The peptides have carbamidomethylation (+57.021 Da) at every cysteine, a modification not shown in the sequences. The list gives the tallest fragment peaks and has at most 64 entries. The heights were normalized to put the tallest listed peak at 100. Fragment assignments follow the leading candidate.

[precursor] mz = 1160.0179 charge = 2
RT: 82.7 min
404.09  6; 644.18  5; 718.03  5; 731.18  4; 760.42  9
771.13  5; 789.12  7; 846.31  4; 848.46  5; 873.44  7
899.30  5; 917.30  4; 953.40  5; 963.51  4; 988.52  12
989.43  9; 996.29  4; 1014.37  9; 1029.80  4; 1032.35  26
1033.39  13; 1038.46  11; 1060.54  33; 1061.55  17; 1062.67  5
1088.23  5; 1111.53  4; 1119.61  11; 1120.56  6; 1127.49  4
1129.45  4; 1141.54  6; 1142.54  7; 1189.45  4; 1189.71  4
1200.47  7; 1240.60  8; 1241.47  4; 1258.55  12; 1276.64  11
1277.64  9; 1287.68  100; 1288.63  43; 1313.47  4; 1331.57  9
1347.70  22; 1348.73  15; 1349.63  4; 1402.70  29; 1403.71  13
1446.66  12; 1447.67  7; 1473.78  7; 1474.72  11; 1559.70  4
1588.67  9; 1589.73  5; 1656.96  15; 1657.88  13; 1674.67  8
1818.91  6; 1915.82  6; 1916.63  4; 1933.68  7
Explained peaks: y7 760.42, y8 +I 873.44, y9 +D 988.52, y10 +M 1119.61, y12 +PA 1287.68, y13 +D 1402.70, y14 +A 1473.78, y15 +D 1588.67, y17 +DD 1818.91, y20++ +AAD 1038.46, y21++ +V 1088.23, b8 731.18, b9 +D 846.31, b10 +A 917.30, b11 +D 1032.35, b12 +P 1129.45, b13 +A 1200.47, b14 +M 1331.57, b15 +D 1446.66, b16 +I 1559.70, b17 +D 1674.67, b10-H2O 899.30, b11-H2O 1014.37, b12-H2O 1111.53, b14-H2O 1313.47, y9 isotope 989.43, b11 isotope 1033.39, y10 isotope 1120.56, y12 isotope 1288.63, y13 isotope 1403.71, b15 isotope 1447.67, y15 isotope 1589.73
What it could be:
1. GSVAADDDDADPAMDIDQIVASK, confident, 99%
Elemental formula: C94H151N25O41S
Theoretical neutral mass: 2318.0220 Da
Backbone bonds with an ion: 13 of 22
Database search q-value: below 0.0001
Neutral mass: 2318.021 Da
Order not shown by the fragments: G1-S2, A4-D6, Q18-K23

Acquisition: The sample originates from Rhizobium cf. leguminosarum. Sample details: material: whole cell lysate; treatment: sulfoquinovose. Proteins were subjected to digestion with trypsin. Recorded with CID fragmentation (instrument: LTQ Orbitrap Elite). Low-resolution MS/MS; allow 0.5 m/z on fragment masses.